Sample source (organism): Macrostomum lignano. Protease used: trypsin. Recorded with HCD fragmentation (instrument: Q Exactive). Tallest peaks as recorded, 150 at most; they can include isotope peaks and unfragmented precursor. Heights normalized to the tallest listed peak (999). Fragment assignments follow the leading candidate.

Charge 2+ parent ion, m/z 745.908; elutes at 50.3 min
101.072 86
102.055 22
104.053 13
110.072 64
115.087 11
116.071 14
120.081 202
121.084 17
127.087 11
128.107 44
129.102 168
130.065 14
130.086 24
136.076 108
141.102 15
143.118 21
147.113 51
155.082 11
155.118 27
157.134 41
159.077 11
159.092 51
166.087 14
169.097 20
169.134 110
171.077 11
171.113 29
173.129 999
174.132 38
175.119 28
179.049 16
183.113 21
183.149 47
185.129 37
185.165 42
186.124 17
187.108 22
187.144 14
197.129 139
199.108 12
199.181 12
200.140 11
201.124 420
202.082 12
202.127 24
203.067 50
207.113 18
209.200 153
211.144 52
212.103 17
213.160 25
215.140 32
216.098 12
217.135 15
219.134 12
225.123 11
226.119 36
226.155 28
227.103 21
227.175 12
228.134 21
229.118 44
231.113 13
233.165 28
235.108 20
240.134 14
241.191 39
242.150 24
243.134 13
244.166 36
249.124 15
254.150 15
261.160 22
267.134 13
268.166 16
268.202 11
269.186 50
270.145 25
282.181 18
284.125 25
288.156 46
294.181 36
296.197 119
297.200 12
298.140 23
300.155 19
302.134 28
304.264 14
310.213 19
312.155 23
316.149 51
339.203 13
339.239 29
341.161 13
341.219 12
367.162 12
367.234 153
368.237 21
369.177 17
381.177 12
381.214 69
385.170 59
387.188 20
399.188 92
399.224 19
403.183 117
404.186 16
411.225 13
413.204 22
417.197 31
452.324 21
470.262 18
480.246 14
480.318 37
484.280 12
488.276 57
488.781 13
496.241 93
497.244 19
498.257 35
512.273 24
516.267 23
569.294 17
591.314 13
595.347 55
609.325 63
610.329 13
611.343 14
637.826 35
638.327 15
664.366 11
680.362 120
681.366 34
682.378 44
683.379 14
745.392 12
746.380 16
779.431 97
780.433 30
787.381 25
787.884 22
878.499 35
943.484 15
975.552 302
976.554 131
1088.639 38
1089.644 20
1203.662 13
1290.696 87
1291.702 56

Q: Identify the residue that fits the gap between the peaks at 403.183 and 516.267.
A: A difference of 113.084 is observed; it matches leucine or isoleucine (L/I), residue mass 113.084.

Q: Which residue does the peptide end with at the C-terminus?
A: Lysine, i.e. K.

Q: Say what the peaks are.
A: 147.113 y1 | 294.181 y2 | 381.214 y3 | 496.241 y4 | 609.325 y5 | 680.362 y6 | 779.431 y7 | 878.499 y8 | 975.552 y9 | 488.276 y9++ | 1088.639 y10 | 1203.662 y11 | 1290.696 y12 | 201.124 b2 | 288.156 b3 | 403.183 b4 | 516.267 b5 | 129.102 y1-H2O | 130.086 y1-NH3 | 591.314 y5-H2O | 183.113 b2-H2O | 270.145 b3-H2O | 385.170 b4-H2O | 498.257 b5-H2O | 173.129 a2 | 143.118 internal-VA-CO | 157.134 internal-AI-CO | 169.097 internal-VS-H2O | 169.134 internal-PV-CO | 171.113 internal-VA | 183.149 internal-LP-CO | 185.129 internal-AI | 187.108 internal-VS | 197.129 internal-PV | 203.067 internal-SD | 207.113 internal-SF-CO | 211.144 internal-LP | 229.118 internal-DL | 235.108 internal-SF | 284.125 internal-VSD-H2O | 296.197 internal-PVV | 298.140 internal-SDL-H2O | 300.155 internal-AID | 302.134 internal-VSD | 310.213 internal-LPV | 316.149 internal-SDL | 367.234 internal-PVVA | 387.188 internal-AIDS | 399.224 internal-VAID | 413.204 internal-SDLP | 480.318 internal-PVVAI | 595.347 internal-PVVAID | 120.081 Imm-F | 121.084 Imm-F M+1 | 174.132 a2 M+1 | 202.127 b2 M+1 | 297.200 internal-PVV M+1 | 368.237 internal-PVVA M+1 | 404.186 b4 M+1 | 488.781 y9++ M+1 | 497.244 y4 M+1 | 610.329 y5 M+1 | 681.366 y6 M+1 | 780.433 y7 M+1 | 976.554 y9 M+1 | 1089.644 y10 M+1 | 1291.702 y12 M+1

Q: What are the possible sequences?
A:
  TVSDLPVVAIDSFK (99%)

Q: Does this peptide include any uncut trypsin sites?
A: No missed sites.

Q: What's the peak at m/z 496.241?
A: Identity of m/z 496.241: y4 - the last 4 residues (DSFK), charge 1+.

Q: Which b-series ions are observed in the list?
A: b2, b3, b4 and b5.